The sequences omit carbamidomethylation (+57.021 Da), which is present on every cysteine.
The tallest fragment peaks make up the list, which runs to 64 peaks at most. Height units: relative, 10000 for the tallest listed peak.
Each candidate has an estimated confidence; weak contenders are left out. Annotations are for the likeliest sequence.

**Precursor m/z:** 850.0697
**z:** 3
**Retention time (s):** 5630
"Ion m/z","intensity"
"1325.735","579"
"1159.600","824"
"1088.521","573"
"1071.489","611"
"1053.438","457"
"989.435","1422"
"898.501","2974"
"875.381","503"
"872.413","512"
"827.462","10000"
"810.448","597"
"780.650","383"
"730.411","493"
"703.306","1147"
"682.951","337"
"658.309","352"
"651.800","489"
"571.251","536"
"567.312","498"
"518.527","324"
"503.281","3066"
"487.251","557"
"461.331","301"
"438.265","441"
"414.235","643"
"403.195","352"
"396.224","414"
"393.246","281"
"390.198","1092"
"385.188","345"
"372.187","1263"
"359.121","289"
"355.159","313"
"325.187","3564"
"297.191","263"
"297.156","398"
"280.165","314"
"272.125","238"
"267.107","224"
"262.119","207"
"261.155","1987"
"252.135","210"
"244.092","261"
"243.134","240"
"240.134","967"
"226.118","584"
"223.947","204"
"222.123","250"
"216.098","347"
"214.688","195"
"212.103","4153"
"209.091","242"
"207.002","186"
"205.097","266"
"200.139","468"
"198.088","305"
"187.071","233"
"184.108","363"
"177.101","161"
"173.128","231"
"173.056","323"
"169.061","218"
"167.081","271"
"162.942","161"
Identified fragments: 261.155 = y2 +NK; 390.198 = y3 +E; 503.281 = y4 +L; 730.411 = y6 +NI; 827.462 = y7 +P; 414.235 = y7^2; 898.501 = y8 +A; 1159.600 = y11 +GGF; 240.134 = b2 +[-17.0265]-QK; 403.195 = b3 +Y; 703.306 = b6 +GQD; 875.381 = b8 +AT; 989.435 = b9 +N; 372.187 = y3-18; 810.448 = y7-17; 222.123 = b2-18; 385.188 = b3-18; 571.251 = b5-17; 1071.489 = b10-17; 173.056 = internal-GD; 177.101 = internal-GF-28; 184.108 = internal-PN-28; 187.071 = internal-DA; 198.088 = internal-TN-18; 205.097 = internal-GF; 212.103 = internal-PN; 216.098 = internal-TN; 243.134 = internal-LE; 244.092 = internal-QD; 262.119 = internal-GGF; 272.125 = internal-VGD; 325.187 = internal-PNI; 359.121 = internal-GDEG; 396.224 = internal-APNI; 567.312 = internal-PNILE
Possible sequences:
1. [-17.0265]-QKYGQDATNVGDEGGFAPNILENK	99%
PTMs: cyclisation to pyroglutamate on the N-terminus
Molecular formula: C110H166N30O40
Theoretical neutral mass: 2547.1878 Da
Precursor mass error: -0.2 ppm
Cleavages seen: 12 of 23
Precursor neutral mass: 2547.187 Da
Stretches of unproven order: Q1-K2, G4-D6, A7-T8, V10-E13, G14-F16, N19-I20, N23-K24

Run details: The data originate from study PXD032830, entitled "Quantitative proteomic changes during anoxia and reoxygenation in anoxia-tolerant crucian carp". Sample conditions: organism: Carassius carassius. Digested with trypsin. Analysis was carried out on Q Exactive.